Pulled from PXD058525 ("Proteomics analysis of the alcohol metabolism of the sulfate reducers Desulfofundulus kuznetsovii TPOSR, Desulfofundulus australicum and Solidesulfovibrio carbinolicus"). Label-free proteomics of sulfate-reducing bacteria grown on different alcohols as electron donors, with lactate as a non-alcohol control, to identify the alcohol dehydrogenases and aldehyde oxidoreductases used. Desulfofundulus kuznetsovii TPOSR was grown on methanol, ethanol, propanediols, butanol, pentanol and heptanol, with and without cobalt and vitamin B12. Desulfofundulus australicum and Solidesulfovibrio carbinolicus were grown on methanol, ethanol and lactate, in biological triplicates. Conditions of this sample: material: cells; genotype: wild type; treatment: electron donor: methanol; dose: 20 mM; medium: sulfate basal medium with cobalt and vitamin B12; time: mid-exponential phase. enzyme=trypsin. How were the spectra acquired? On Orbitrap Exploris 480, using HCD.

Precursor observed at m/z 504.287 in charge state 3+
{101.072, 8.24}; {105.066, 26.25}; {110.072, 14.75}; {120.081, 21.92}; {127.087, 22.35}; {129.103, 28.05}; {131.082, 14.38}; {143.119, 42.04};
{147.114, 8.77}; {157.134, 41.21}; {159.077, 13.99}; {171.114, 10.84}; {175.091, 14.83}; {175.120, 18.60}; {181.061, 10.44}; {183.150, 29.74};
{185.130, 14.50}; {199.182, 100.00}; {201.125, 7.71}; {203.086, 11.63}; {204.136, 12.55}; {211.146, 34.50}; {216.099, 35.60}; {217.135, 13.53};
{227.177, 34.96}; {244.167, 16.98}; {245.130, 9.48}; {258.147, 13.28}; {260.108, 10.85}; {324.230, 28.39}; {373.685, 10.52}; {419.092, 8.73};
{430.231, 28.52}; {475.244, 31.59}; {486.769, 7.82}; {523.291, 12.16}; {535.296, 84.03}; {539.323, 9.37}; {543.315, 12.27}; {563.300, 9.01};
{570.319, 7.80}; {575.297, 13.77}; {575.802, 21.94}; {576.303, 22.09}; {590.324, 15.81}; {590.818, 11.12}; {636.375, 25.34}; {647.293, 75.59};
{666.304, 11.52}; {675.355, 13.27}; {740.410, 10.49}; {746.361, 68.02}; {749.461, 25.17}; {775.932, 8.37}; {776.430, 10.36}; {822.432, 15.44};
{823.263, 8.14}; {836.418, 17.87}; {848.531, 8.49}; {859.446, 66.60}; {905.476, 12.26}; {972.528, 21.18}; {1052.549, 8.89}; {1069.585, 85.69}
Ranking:
1. LLSQPLLVGDHYR - 99%
Mods: none; Chemical formula: C69H111N19O19; Cleavages seen: 8 of 12; From protein: Uncharacterized protein (C3Y92_09770, A0A4P6HKM9); Protein positions: 81-93; Measured neutral mass: 1509.839 Da; Stretches of unproven order: S3-Q4, G9-D10, H11-Y12
Fragment annotation:
{101.072, 8.24} Imm-Q; {105.066, 26.25} ?; {110.072, 14.75} Imm-H; {120.081, 21.92} ?; {127.087, 22.35} ?; {129.103, 28.05} ?; {131.082, 14.38} ?; {143.119, 42.04} ?;
{147.114, 8.77} ?; {157.134, 41.21} ?; {159.077, 13.99} ?; {171.114, 10.84} ?; {175.091, 14.83} ?; {175.120, 18.60} y1; {181.061, 10.44} ?; {183.150, 29.74} int PL-CO;
{185.130, 14.50} ?; {199.182, 100.00} a2; {201.125, 7.71} int LS; {203.086, 11.63} ?; {204.136, 12.55} ?; {211.146, 34.50} int PL; {216.099, 35.60} int SQ; {217.135, 13.53} ?;
{227.177, 34.96} b2; {244.167, 16.98} ?; {245.130, 9.48} ?; {258.147, 13.28} ?; {260.108, 10.85} ?; {324.230, 28.39} int PLL; {373.685, 10.52} y6(2+); {419.092, 8.73} ?;
{430.231, 28.52} y7(2+); {475.244, 31.59} y3; {486.769, 7.82} y8(2+); {523.291, 12.16} ?; {535.296, 84.03} y9(2+); {539.323, 9.37} b5; {543.315, 12.27} ?; {563.300, 9.01} ?;
{570.319, 7.80} ?; {575.297, 13.77} ?; {575.802, 21.94} ?; {576.303, 22.09} ?; {590.324, 15.81} y10-H2O(2+); {590.818, 11.12} y10-NH3(2+); {636.375, 25.34} ?; {647.293, 75.59} y5;
{666.304, 11.52} ?; {675.355, 13.27} ?; {740.410, 10.49} ?; {746.361, 68.02} y6; {749.461, 25.17} ?; {775.932, 8.37} ?; {776.430, 10.36} ?; {822.432, 15.44} ?;
{823.263, 8.14} ?; {836.418, 17.87} ?; {848.531, 8.49} ?; {859.446, 66.60} y7; {905.476, 12.26} ?; {972.528, 21.18} y8; {1052.549, 8.89} y9-NH3; {1069.585, 85.69} y9
Probably co-isolated: SAVIITAGFK [z=2] - 147.114 y1, 159.077 b2, 258.147 b3, 523.291 y5, 636.375 y6, 749.461 y7, 848.531 y8